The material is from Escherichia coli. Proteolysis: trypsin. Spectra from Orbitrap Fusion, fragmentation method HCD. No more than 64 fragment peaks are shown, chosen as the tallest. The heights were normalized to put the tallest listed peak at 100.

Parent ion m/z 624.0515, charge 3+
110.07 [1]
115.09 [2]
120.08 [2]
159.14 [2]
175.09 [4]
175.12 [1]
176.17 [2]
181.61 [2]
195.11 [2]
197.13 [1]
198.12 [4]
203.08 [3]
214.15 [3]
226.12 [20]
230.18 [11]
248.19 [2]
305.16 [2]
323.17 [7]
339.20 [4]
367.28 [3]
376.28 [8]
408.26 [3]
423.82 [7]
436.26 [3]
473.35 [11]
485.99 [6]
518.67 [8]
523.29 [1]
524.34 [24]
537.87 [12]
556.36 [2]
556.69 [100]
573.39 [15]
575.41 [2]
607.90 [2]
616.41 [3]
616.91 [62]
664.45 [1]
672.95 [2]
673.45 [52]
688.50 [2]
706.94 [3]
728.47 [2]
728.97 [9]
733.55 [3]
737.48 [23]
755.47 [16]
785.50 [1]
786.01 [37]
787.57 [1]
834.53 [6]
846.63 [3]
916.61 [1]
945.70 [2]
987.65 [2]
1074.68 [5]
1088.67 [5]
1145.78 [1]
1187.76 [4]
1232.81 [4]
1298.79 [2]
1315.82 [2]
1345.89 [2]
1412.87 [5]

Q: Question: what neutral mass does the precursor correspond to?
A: 1869.133 Da, where the mass equals 3 times (m/z − 1.00728).

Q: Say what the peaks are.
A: 175.09 [a2]; 203.08 [b2]; 367.28 [y2²⁺]; 376.28 [y1]; 423.82 [y3²⁺]; 473.35 [y4²⁺]; 524.34 [y10³⁺]; 537.87 [y5²⁺]; 556.69 [y11³⁺]; 573.39 [y6²⁺]; 607.90 [y7-H2O²⁺]; 616.91 [y7²⁺]; 664.45 [y8-H2O²⁺]; 673.45 [y8²⁺]; 728.47 [y9-H2O²⁺]; 728.97 [y9-NH3²⁺]; 733.55 [y2]; 737.48 [y9²⁺]; 786.01 [y10²⁺]; 834.53 [y11²⁺]; 846.63 [y3]; 945.70 [y4]; 1145.78 [y6]; 1232.81 [y7]; 1345.89 [y8]

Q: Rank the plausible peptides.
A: MAPPQISAEVLK[+229.1629]K[+229.1629] (very high, 99%)